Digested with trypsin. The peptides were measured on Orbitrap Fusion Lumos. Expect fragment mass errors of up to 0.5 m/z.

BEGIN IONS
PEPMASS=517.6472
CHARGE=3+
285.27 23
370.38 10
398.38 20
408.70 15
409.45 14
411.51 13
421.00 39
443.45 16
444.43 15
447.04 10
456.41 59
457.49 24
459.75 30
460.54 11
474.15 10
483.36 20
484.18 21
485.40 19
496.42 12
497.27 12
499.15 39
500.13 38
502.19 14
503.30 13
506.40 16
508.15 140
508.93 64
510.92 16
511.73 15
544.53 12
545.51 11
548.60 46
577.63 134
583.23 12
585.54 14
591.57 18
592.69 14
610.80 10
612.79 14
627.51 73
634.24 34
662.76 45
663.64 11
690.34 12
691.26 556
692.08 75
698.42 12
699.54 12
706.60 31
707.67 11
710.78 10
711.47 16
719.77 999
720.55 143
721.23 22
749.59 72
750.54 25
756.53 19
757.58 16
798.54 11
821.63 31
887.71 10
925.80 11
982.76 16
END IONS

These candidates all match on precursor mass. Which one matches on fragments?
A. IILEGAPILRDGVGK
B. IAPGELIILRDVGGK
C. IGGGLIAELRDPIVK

The peptide is IGGGLIAELRDPIVK (C). Ion types: b and y; matched: 2 for A, 2 for B and 13 for C.

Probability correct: 99%
Peak labels:
285.27	b(4)
398.38	b(5)
421.00	y(7) 2+
456.41	y(4)
457.49	y(4) isotope
548.60	b(11) 2+
577.63	y(10) 2+
634.24	y(11) 2+
662.76	y(12) 2+
691.26	y(13) 2+
719.77	y(14) 2+